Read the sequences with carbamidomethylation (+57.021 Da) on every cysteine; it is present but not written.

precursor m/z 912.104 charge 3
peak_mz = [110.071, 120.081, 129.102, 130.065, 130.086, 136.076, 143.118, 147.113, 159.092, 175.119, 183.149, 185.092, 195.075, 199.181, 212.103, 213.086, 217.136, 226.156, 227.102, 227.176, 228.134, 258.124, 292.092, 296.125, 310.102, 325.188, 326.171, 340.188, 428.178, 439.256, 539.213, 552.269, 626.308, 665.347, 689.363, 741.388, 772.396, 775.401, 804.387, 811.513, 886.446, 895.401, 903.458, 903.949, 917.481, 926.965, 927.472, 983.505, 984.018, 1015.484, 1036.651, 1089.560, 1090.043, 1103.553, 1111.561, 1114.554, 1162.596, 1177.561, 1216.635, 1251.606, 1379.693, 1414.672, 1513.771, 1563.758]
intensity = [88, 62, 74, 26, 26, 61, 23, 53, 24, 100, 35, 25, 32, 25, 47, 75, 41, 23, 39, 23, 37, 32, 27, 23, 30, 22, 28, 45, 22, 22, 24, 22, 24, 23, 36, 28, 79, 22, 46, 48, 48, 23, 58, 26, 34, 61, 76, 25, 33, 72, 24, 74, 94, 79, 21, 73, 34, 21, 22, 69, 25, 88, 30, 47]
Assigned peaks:
y1 +R	175.119
y8	772.396
y9 +N	886.446
y10 +E	1015.484
y11 +V	1114.554
y12 +H	1251.606
y12++	626.308
y13 +Y	1414.672
y17++	926.965
y18++ +L	983.505
b2 +NP	212.103
b4 +DT	428.178
b2-NH3	195.075
b3-NH3	310.102
b5-H2O	539.213
int. PDL	326.171
int. LPE	340.188
int. PELV	439.256
int. PDLPE	552.269
int. PDLPEL	665.347
imm. H	110.071
imm. Y	136.076
y17++ M+1	927.472
Proposed sequence: NPDTEPDLPELVYHVENPGATGVDR
Posterior probability: 99%
Explained intensity: 43%
Backbone bonds with an ion: 11 of 24
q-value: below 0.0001
From protein: Inositol polyphosphate 1-phosphatase (INPP1, G1SCE2)
Species: Oryctolagus cuniculus
Order not shown by the fragments: N1-P2, D3-T4, E5-D7, P9-V12, P18-D24

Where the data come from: Sample organism: Oryctolagus cuniculus. Peptides were generated by digestion with trypsin. Spectrometer: Orbitrap Exploris 240.